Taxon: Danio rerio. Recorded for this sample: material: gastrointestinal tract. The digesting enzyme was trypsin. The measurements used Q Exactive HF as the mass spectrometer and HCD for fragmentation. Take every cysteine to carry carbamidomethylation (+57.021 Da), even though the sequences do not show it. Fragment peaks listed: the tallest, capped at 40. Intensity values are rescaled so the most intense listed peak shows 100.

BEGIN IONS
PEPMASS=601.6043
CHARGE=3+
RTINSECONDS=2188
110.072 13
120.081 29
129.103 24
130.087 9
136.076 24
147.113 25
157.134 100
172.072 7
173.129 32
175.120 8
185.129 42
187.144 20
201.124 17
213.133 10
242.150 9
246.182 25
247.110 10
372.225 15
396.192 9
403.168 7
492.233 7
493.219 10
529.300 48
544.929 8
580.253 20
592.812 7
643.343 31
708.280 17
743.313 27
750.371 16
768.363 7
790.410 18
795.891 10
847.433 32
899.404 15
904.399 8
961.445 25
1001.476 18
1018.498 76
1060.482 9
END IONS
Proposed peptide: N[Deamidated]RCFEPVGVYSASCR
Estimated confidence: 98%
Formula: C75H115N23O25S2; Monoisotopic mass: 1801.7876 Da; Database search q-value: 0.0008; Taxon: Danio rerio; Precursor neutral mass: 1801.791 Da; Residues whose order the peaks leave open: N1-E5, G8-V9, A12-C14
Annotated peaks: 120.081 -> immonium F, 136.076 -> immonium Y, 175.120 -> y1, 247.110 -> y4²⁺, 403.168 -> b6²⁺, 493.219 -> y4, 580.253 -> y5, 708.280 -> b5, 743.313 -> y6, 899.404 -> y8, 904.399 -> b7, 1060.482 -> b9